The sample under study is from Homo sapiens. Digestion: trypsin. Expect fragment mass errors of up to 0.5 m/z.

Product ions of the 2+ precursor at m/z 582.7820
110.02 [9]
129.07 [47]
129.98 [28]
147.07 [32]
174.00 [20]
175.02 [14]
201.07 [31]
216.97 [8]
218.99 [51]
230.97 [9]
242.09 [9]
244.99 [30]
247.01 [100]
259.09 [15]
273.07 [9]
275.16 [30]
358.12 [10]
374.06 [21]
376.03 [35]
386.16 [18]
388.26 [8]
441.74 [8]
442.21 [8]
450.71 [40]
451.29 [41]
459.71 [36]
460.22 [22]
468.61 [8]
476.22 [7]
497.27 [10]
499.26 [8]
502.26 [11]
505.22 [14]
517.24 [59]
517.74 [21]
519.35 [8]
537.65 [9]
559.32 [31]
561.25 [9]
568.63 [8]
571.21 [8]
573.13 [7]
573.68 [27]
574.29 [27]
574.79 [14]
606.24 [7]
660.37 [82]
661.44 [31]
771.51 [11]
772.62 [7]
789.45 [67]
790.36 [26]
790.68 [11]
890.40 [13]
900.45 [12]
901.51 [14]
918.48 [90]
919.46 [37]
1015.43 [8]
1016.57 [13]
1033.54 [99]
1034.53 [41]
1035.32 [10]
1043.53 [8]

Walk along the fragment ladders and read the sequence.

Charge 2+ and m/z 582.7820 put the neutral mass of the precursor at 1163.549 Da.

Take water plus a proton (19.018) as the start and read the y series from the C-terminus:
y1 147.07: +128.05 = K/Q
y2 275.16: +128.09 = K/Q
y3 388.26: +113.10 = L/I
y4 502.26: +114.00 = N
y5 559.32: +57.06 = G
y6 660.37: +101.05 = T
y7 789.45: +129.08 = E
y8 918.48: +129.03 = E
y9 1033.54: +115.06 = D
From the last y ion to the whole peptide (MH+): 131.02 = M

The b series goes from the N-terminus, and its starting value is a proton (1.007):
b2 247.01: +246.00 = possibly D + M, or F + V, or M(+15.99) + V
b3 376.03: +129.02 = E
b4 505.22: +129.19 = E
b5 606.24: +101.02 = T
b(n) 890.40: +284.16 = possibly F + H, or H + M(+15.99), or K/Q + R
Subtracting water and the last b ion from MH+: 256.15 = possibly K/Q + K/Q

The matching sequence is MDEETGNLKK, which has a calculated mass of 1163.549 Da. Caveat: nothing in these steps tells L from I or K from Q.

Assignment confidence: 99%
Matched peaks: 129.07 y1-H2O, 147.07 y1, 218.99 a2, 247.01 b2, 275.16 y2, 358.12 b3-H2O, 376.03 b3, 388.26 y3, 459.71 y8++, 502.26 y4, 505.22 b4, 517.24 y9++, 559.32 y5, 573.68 parent-H2O++, 606.24 b5, 660.37 y6, 661.44 y6 iso1, 789.45 y7, 790.36 y7 iso1, 890.40 b8, 900.45 y8-H2O, 918.48 y8, 919.46 y8 iso1, 1015.43 y9-H2O, 1033.54 y9, 1034.53 y9 iso1